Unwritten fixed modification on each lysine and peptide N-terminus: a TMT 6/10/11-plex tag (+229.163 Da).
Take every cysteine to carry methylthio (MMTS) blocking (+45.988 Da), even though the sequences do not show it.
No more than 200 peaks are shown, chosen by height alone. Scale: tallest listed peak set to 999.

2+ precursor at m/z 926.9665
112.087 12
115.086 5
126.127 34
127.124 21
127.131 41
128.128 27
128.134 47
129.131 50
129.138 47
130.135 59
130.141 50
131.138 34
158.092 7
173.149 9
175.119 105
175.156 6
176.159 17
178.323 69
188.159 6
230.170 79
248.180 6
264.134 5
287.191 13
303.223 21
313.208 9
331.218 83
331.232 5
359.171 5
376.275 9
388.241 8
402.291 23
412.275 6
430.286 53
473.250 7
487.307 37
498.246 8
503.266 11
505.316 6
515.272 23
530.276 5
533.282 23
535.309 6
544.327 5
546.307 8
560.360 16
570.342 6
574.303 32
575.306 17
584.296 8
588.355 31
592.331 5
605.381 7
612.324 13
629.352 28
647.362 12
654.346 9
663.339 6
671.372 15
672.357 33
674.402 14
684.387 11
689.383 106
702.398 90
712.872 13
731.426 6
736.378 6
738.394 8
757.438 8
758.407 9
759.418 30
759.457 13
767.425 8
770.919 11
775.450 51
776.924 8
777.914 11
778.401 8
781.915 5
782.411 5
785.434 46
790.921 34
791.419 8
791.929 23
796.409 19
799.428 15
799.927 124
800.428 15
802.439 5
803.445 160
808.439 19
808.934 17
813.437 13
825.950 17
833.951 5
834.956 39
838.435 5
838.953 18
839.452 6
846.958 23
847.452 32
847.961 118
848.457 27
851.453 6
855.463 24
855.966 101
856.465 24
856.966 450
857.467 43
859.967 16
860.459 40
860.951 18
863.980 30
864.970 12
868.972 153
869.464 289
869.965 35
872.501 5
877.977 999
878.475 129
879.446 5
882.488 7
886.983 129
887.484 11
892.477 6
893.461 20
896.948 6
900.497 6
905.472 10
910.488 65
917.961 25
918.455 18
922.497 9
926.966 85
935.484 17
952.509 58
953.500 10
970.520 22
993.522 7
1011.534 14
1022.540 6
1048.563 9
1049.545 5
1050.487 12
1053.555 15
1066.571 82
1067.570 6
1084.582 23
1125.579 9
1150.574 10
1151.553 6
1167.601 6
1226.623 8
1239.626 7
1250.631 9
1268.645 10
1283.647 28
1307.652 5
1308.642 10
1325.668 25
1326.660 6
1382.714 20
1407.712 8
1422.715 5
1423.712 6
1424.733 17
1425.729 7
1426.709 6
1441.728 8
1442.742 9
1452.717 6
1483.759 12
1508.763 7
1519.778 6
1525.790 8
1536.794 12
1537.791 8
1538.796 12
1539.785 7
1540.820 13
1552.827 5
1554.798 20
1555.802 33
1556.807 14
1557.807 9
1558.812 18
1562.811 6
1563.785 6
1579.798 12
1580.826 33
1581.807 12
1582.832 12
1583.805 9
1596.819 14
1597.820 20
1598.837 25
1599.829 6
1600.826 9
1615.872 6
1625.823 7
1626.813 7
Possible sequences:
1. TVGTNTPPS[Phospho]PGFGRR	99%
Modified residues: phosphorylation on S9
Protein: Tensin-1 (Tns1, E9Q0S6)
Protein's organism: Mus musculus
Residues whose order the peaks leave open: P8-S9, G13-R14
Peak identities:
immonium R-NH3: 112.087
reporter: 126.127
reporter: 127.124
reporter: 127.131
reporter: 128.128
reporter: 128.134
reporter: 129.131
reporter: 129.138
reporter: 130.135
reporter: 130.141
reporter: 131.138
y1-NH3: 158.092
y1: 175.119
cleaved tag: 230.170
a1: 303.223
y2-H2O: 313.208
b1: 331.218
int. PGFG: 359.171
y3: 388.241
a2: 402.291
b2-H2O: 412.275
b2: 430.286
b3: 487.307
int. PGFGR: 515.272
y4: 535.309
a4: 560.360
b4-H2O: 570.342
b4: 588.355
y5: 592.331
y13-H3PO4 2+: 663.339
y6-NH3: 672.357
a5: 674.402
b5-H2O: 684.387
y6: 689.383
b5: 702.398
y14-H3PO4 2+: 712.872
y7-H3PO4: 758.407
a6: 775.450
b6-H2O: 785.434
b14-H3PO4 2+: 790.921
b14-H3PO4 2+ iso1: 791.419
b6: 803.445
y8-H3PO4: 855.463
y8-H3PO4 iso1: 856.465
a7: 872.501
precursor-H3PO4 2+: 877.977
precursor-H3PO4 2+ iso1: 878.475
b7-H2O: 882.488
b7: 900.497
precursor-H2O 2+: 917.961
precursor-H2O 2+ iso1: 918.455
precursor 2+: 926.966
y9-H3PO4: 952.509
y9: 1050.487
y10-H3PO4: 1053.555
b9-H3PO4: 1066.571
b9-H3PO4 iso1: 1067.570
y11-H3PO4: 1167.601
y12-H3PO4: 1268.645
y13-H3PO4: 1325.668
b13-H3PO4: 1424.733
b13-H3PO4 iso1: 1425.729
b14-H3PO4: 1580.826

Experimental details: Derived from Mus musculus. Conditions of this sample: strain: C57BL/6J; material: quadriceps muscle; extract: TiO2 phosphopeptide enrichment (acetyl-lysine flow-through); sex: female; mixed groups: young, aged, aged + Corylin, pooled reference. Proteins were proteolysed with trypsin. Tandem mass spectra were obtained on Orbitrap Fusion Lumos.